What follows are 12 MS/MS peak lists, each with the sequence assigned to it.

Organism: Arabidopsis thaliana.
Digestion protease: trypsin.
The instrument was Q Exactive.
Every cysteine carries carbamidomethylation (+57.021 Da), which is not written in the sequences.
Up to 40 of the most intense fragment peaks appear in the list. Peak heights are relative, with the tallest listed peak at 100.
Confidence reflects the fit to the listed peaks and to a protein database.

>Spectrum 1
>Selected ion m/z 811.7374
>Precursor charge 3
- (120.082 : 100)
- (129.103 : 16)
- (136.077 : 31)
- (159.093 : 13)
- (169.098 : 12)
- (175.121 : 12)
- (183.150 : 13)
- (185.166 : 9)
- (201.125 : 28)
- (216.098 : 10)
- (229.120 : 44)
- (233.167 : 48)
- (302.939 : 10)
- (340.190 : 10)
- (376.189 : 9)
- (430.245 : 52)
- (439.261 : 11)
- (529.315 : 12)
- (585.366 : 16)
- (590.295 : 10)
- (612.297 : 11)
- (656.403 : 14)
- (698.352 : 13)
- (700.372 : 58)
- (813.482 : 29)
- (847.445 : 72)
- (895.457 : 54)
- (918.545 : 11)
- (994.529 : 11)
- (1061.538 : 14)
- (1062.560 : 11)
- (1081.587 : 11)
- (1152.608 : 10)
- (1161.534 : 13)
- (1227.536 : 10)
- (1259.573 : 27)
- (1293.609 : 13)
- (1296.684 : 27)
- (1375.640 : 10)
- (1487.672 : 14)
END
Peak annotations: 175.121 y1+ +R | 430.245 y4+ +PAS | 529.315 y5+ +V | 700.372 y7+ +GN | 847.445 y8+ +F | 1061.538 y10+ +DV | 376.189 b3+ +FID | 1259.573 b11+ | 1487.672 b13+ +ID | 233.167 a2+ | 169.098 internal PA | 201.125 internal ID-CO | 229.120 internal ID | 120.082 imm. F
First choice: FIDLETHSCGVIDVFGNVPASR [90%]
PTMs: only the fixed ones; Theoretical neutral mass: 2432.1794 Da; Backbone bonds with an ion: 9 of 21; Observed mass: 2432.190 Da

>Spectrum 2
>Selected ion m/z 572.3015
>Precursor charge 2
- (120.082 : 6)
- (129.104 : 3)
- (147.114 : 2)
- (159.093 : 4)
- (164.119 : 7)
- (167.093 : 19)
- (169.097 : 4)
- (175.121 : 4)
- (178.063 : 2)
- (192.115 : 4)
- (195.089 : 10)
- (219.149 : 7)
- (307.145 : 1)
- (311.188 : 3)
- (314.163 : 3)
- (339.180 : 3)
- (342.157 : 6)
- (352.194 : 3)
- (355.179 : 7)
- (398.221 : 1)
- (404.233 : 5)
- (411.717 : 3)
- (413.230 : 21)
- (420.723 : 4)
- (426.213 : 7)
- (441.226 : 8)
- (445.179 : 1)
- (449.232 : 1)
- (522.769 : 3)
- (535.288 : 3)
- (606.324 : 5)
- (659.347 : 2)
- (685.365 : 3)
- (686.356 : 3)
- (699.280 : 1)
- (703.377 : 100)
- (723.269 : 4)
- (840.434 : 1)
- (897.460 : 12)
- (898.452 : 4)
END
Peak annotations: 175.121 y1+ +R | 535.288 y5+ | 606.324 y6+ +A | 703.377 y7+ +P | 352.194 y7++ | 840.434 y8+ +H | 420.723 y8++ | 897.460 y9+ +G | 449.232 y9++ | 522.769 y10++ +F | 441.226 b4+ | 685.365 y7-H2O+ | 686.356 y7-NH3+ | 411.717 y8-H2O++ | 219.149 a2+ | 413.230 a4+ | 167.093 internal GH-CO | 169.097 internal PA | 195.089 internal GH | 342.157 internal FGH | 120.082 imm. F
First choice: VFGHPASTATR [99%]
PTMs: none; Theoretical neutral mass: 1142.5833 Da; Backbone bonds with an ion: 7 of 10; Observed mass: 1142.588 Da

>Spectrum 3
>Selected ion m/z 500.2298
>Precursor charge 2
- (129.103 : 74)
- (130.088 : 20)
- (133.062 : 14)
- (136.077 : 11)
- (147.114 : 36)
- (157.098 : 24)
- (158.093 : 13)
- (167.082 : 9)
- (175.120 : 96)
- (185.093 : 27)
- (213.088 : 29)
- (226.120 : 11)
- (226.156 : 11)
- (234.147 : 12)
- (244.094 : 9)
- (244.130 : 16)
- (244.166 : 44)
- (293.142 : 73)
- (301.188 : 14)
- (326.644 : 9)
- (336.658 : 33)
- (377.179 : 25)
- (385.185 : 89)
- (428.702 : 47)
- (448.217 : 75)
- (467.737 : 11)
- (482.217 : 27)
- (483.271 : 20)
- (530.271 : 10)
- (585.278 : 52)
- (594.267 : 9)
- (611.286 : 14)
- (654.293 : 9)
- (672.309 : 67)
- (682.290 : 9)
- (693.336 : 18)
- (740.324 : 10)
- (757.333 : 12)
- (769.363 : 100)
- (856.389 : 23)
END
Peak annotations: 175.120 y1+ +R | 377.179 y3+ +SD | 448.217 y4+ +A | 585.278 y5+ +H | 293.142 y5++ | 672.309 y6+ +S | 336.658 y6++ | 769.363 y7+ +P | 385.185 y7++ | 856.389 y8+ +S | 428.702 y8++ | 158.093 y1-NH3+ | 654.293 y6-H2O+ | 213.088 b2-H2O+ | 157.098 internal SP-CO | 167.082 internal SP-H2O | 185.093 internal SP
First choice: (ac)-TSPSHASDR [99%]
PTMs: acetylation on the N-terminus; Theoretical neutral mass: 998.4417 Da; Backbone bonds with an ion: 7 of 8; Observed mass: 998.445 Da

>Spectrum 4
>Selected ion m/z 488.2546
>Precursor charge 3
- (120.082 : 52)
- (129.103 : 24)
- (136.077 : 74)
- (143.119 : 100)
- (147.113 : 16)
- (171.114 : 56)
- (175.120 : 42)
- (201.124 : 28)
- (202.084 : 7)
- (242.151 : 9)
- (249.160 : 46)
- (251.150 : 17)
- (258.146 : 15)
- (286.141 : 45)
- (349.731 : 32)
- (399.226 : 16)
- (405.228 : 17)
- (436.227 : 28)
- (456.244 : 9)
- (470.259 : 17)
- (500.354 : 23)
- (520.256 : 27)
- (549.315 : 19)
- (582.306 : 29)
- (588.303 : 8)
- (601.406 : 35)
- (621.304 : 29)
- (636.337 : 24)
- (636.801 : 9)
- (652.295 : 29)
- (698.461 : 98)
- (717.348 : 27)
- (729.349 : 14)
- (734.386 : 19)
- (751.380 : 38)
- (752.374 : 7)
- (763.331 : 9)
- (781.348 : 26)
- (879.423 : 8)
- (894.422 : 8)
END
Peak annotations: 147.113 y1+ +K | 652.295 y5+ | 781.348 y6+ +E | 894.422 y7+ +I | 171.114 b2+ +GL | 242.151 b3+ +A | 456.244 b5+ +VD | 129.103 y1-H2O+ | 258.146 y2-NH3+ | 588.303 y5-CH4SO+ | 763.331 y6-H2O+ | 143.119 a2+ | 286.141 internal AVD | 399.226 internal LAVD
First choice: GLAVDIIETEM(ox)QK [99%]
PTMs: oxidation on M11; Theoretical neutral mass: 1461.7385 Da; Backbone bonds with an ion: 7 of 12; Observed mass: 1461.742 Da

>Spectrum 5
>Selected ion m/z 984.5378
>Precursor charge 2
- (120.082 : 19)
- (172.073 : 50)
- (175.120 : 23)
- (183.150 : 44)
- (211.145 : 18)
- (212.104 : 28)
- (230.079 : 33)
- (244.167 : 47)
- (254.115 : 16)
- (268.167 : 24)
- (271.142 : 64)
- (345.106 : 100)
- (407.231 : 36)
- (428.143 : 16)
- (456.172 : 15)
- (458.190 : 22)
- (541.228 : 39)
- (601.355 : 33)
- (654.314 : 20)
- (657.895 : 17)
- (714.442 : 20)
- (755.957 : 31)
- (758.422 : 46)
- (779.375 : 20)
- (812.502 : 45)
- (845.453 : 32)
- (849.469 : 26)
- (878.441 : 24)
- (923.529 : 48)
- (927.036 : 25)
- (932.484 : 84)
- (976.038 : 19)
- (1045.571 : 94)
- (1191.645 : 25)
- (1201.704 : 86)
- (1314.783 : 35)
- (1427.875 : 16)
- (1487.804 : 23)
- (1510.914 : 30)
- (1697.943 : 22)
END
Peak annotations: 244.167 y2+ +PK | 407.231 y3+ +Y | 1191.645 y10+ | 1487.804 y14+ | 1697.943 y16+ +PI | 849.469 y16++ | 172.073 b2+ +NG | 271.142 b3+ +V | 254.115 b3-NH3+ | 976.038 p-NH3++ | 268.167 internal PIG
First choice: NGVPIGPAAGSDWLLIYPK [90%]
PTMs: none; Theoretical neutral mass: 1967.0516 Da; Backbone bonds with an ion: 6 of 18; Observed mass: 1967.061 Da

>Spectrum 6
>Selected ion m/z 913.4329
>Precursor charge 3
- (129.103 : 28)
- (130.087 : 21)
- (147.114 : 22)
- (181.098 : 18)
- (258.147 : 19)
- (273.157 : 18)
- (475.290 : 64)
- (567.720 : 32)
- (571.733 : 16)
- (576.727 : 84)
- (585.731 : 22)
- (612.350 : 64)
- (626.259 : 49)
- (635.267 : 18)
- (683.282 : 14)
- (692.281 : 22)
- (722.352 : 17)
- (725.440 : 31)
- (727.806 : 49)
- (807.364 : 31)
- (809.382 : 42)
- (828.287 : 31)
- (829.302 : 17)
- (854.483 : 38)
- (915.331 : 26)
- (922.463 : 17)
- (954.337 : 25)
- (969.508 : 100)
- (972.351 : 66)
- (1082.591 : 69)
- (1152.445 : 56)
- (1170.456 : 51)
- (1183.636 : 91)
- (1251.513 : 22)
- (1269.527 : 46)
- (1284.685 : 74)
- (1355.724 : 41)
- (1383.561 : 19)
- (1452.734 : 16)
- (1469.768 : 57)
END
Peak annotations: 147.114 y1+ +K | 475.290 y4+ +SLQ | 612.350 y5+ +H | 725.440 y6+ +L | 854.483 y7+ +E | 969.508 y8+ +D | 1082.591 y9+ +I | 1183.636 y10+ +T | 1284.685 y11+ +T | 1355.724 y12+ +A | 1469.768 y13+ +N | 828.287 b8+ | 915.331 b9+ +S | 972.351 b10+ +G | 1170.456 b12+ +PT | 585.731 b12++ | 1269.527 b13+ +V | 635.267 b13++ | 1383.561 b14+ +N | 692.281 b14++ | 727.806 b15++ +A | 129.103 y1-H2O+ | 130.087 y1-NH3+ | 258.147 y2-NH3+ | 1452.734 y13-NH3+ | 954.337 b10-H2O+ | 1152.445 b12-H2O+ | 576.727 b12-H2O++ | 1251.513 b13-H2O+ | 626.259 b13-H2O++ | 683.282 b14-H2O++
First choice: GSGVCHDDSGPTVNATTIDELHSLQK [99%]
PTMs: only the fixed ones; Theoretical neutral mass: 2737.2613 Da; Backbone bonds with an ion: 15 of 25; Observed mass: 2737.277 Da

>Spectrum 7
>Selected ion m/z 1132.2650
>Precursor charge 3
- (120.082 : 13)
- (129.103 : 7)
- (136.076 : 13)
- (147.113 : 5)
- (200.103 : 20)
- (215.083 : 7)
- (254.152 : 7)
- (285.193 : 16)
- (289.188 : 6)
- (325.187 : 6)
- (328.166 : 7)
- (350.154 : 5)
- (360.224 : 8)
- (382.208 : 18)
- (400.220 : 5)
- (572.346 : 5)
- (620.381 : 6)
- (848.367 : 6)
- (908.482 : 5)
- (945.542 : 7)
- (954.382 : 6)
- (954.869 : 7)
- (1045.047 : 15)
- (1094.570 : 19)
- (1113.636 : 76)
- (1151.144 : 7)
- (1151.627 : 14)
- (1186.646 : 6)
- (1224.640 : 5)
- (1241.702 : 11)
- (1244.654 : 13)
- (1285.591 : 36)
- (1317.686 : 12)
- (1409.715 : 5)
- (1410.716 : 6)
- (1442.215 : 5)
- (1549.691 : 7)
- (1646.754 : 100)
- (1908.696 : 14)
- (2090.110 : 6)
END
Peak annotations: 147.113 y1+ +K | 289.188 y3+ +AA | 360.224 y4+ +A | 620.381 y6+ +FL | 945.542 y9+ +PDI | 1113.636 y11+ +PA | 1241.702 y12+ +K | 1045.047 y20++ | 1094.570 y21++ +V | 1151.144 y22++ +I | 1186.646 y23++ +A | 1317.686 y25++ +FD | 200.103 b3+ +AAG | 400.220 b5+ +LS | 129.103 y1-H2O+ | 382.208 b5-H2O+ | 120.082 imm. F
First choice: AAGLSLTM(ox)FDAIVSADAFENLKPAPDIFLAAAK [90%]
PTMs: oxidation on M8; Theoretical neutral mass: 3393.7530 Da; Backbone bonds with an ion: 14 of 32; Observed mass: 3393.773 Da

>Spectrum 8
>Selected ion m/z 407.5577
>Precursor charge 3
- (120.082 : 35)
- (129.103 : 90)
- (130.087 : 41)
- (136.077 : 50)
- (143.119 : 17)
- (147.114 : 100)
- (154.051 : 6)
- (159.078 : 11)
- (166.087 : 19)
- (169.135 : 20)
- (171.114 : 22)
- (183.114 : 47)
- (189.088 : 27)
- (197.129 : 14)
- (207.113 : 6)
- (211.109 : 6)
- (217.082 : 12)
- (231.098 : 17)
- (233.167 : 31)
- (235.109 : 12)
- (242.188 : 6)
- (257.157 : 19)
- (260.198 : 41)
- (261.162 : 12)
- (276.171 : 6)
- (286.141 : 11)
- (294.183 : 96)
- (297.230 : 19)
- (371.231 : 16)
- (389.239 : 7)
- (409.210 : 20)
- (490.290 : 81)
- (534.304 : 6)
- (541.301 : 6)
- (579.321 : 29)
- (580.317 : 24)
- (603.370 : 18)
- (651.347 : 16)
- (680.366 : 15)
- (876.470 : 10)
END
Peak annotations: 147.114 y1+ +K | 294.183 y2+ +F | 409.210 y3+ +D | 579.321 y5+ +GI | 680.366 y6+ +T | 217.082 b2+ +SE | 541.301 b5+ +KPV | 129.103 y1-H2O+ | 130.087 y1-NH3+ | 276.171 y2-H2O+ | 189.088 a2+ | 286.141 internal GID | 371.231 internal VTGI | 120.082 imm. F
First choice: SEKPVTGIDFK [99%]
PTMs: none; Theoretical neutral mass: 1219.6449 Da; Backbone bonds with an ion: 6 of 10; Observed mass: 1219.651 Da

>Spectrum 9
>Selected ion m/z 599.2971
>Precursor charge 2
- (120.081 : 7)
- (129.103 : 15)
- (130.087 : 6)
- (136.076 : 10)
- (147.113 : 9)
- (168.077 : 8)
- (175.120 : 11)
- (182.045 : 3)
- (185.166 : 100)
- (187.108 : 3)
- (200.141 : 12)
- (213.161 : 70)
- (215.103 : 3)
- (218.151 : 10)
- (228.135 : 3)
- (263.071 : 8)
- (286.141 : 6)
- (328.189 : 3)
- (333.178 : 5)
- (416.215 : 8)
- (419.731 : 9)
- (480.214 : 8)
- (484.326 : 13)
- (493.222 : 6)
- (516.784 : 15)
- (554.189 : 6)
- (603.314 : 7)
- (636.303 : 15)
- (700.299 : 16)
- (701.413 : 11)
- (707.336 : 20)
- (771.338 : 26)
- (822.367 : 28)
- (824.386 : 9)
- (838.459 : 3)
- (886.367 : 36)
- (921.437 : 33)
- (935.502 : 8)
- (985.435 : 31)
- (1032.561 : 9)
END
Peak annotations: 147.113 y1+ +K | 218.151 y2+ +A | 333.178 y3+ +D | 480.214 y4+ +M(ox) | 700.299 y6+ +GY | 771.338 y7+ +A | 886.367 y8+ +D | 985.435 y9+ +V | 493.222 y9++ | 213.161 b2+ +VL | 129.103 y1-H2O+ | 130.087 y1-NH3+ | 200.141 y2-H2O+ | 416.215 y4-CH4SO+ | 636.303 y6-CH4SO+ | 707.336 y7-CH4SO+ | 822.367 y8-CH4SO+ | 921.437 y9-CH4SO+ | 185.166 a2+ | 187.108 internal VD-CO | 215.103 internal VD | 263.071 internal M(ox)D | 286.141 internal VDA | 328.189 internal LVD | 136.076 imm. Y
First choice: VLVDAGYM(ox)DAK [99%]
PTMs: oxidation on M8; Theoretical neutral mass: 1196.5747 Da; Backbone bonds with an ion: 8 of 10; Protein match: GDP-mannose 4,6 dehydratase 2 (MUR1, P93031); Observed mass: 1196.580 Da

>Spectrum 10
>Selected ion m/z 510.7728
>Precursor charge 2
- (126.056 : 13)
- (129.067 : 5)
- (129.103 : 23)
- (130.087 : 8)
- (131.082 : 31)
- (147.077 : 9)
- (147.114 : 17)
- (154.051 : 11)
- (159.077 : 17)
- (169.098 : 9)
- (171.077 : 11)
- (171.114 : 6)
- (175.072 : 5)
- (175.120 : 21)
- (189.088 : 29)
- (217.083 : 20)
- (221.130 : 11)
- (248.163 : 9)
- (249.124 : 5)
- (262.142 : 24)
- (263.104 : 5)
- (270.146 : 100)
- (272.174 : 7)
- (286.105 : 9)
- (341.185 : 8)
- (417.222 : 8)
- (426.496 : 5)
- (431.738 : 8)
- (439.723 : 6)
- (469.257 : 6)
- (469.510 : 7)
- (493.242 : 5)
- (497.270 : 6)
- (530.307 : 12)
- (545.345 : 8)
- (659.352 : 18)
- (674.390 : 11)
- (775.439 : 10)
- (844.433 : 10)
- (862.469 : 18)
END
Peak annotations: 175.120 y1+ +R | 545.345 y4+ +EIK | 674.390 y5+ +E | 775.439 y6+ +T | 862.469 y7+ +S | 431.738 y7++ | 159.077 b2+ +SA | 131.082 a2+
First choice: SASTEEIKR [99%]
PTMs: none; Theoretical neutral mass: 1019.5247 Da; Backbone bonds with an ion: 5 of 8; Observed mass: 1019.531 Da

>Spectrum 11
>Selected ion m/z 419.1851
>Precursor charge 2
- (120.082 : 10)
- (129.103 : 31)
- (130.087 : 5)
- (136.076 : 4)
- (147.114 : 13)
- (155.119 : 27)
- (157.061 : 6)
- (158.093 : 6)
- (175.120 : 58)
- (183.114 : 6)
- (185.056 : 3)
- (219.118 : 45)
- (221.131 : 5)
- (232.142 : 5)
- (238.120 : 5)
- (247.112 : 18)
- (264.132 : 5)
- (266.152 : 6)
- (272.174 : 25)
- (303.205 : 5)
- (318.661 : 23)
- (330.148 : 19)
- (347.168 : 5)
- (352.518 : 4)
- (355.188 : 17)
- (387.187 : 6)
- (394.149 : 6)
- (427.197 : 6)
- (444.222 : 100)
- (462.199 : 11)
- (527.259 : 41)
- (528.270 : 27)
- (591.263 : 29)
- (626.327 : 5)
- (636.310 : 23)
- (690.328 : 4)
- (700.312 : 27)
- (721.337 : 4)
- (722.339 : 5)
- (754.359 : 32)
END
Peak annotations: 175.120 y1+ +R | 347.168 y3+ +GD | 444.222 y4+ +P | 591.263 y5+ +M(ox) | 690.328 y6+ +V | 247.112 b2+ +M(ox)V | 394.149 b3+ +M(ox) | 158.093 y1-NH3+ | 427.197 y4-NH3+ | 527.259 y5-CH4SO+ | 626.327 y6-CH4SO+ | 183.114 b2-CH4SO+ | 330.148 b3-CH4SO+ | 219.118 a2+ | 387.187 p-CH4SO++
First choice: M(ox)VM(ox)PGDR [99%]
PTMs: oxidation on M1 and oxidation on M3; Theoretical neutral mass: 836.3521 Da; Backbone bonds with an ion: 5 of 6; Observed mass: 836.356 Da

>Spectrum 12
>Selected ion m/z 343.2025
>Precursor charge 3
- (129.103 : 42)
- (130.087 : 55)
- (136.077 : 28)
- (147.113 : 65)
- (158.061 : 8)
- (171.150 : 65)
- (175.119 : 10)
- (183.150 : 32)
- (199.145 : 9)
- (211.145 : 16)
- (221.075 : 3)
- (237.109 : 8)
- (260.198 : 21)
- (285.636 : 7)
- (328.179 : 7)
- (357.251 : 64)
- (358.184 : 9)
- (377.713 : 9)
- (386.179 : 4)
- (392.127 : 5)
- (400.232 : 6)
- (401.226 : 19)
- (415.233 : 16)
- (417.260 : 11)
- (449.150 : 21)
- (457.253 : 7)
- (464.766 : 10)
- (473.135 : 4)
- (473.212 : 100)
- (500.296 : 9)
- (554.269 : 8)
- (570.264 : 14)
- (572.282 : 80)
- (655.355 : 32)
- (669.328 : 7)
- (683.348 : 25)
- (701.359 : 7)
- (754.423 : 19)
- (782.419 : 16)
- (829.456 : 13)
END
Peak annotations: 147.113 y1+ +K | 260.198 y2+ +L | 357.251 y3+ +P | 829.456 y7+ | 415.233 y7++ | 464.766 y8++ +V | 199.145 b2+ +VV | 129.103 y1-H2O+ | 130.087 y1-NH3+ | 171.150 a2+ | 358.184 internal SNR | 386.179 internal NRD | 457.253 internal VSNR | 473.212 internal SNRD
First choice: VVSNRDPLK [99%]
PTMs: none; Theoretical neutral mass: 1026.5822 Da; Backbone bonds with an ion: 5 of 8; Observed mass: 1026.586 Da